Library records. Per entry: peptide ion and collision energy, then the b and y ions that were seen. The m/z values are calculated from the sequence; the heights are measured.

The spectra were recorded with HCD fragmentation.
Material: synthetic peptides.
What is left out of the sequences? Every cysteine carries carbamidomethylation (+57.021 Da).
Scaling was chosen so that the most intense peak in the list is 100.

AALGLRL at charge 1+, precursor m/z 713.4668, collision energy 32
582.372 80% <b6>
571.393 13% <y5>
458.309 13% <y4>
426.271 40% <b5>
401.287 7% <y3>
313.187 100% <b4>
288.203 20% <y2>
256.166 13% <b3>
143.081 7% <b2>

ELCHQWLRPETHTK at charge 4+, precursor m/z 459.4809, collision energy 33
981.548 2% <y8>
796.891 2% <y12²⁺>
716.876 26% <y11²⁺>
712.362 22% <y6>
675.325 2% <b10²⁺>
648.346 65% <y10²⁺>
615.310 5% <y5>
584.317 54% <y9²⁺>
569.291 7% <y13³⁺>
563.604 15% <b13³⁺>
531.597 100% <y12³⁺>
491.277 72% <y8²⁺>
486.267 15% <y4>
478.253 76% <y11³⁺>
434.735 26% <y7²⁺>
385.219 16% <y3>
356.685 9% <y6²⁺>
248.160 76% <y2>
243.637 21% <y4²⁺>
243.134 4% <b2>
193.113 10% <y3²⁺>
147.113 57% <y1>

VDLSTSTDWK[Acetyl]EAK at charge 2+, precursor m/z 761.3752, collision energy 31
1422.675 10% <y12>
1307.648 15% <y11>
1194.564 100% <y10>
1107.532 79% <y9>
1006.484 86% <y8>
919.452 44% <y7>
818.404 29% <y6>
703.377 39% <y5>
517.298 29% <y4>
516.266 1% <b5>
415.219 9% <b4>
347.193 17% <y3>
328.187 18% <b3>
218.150 13% <y2>
215.103 58% <b2>
147.113 7% <y1>

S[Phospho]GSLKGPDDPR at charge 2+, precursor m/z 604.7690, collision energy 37
937.366 1% <b9>
784.395 3% <y7>
656.300 9% <y6>
599.278 2% <y5>
272.172 100% <y2>
175.119 11% <y1>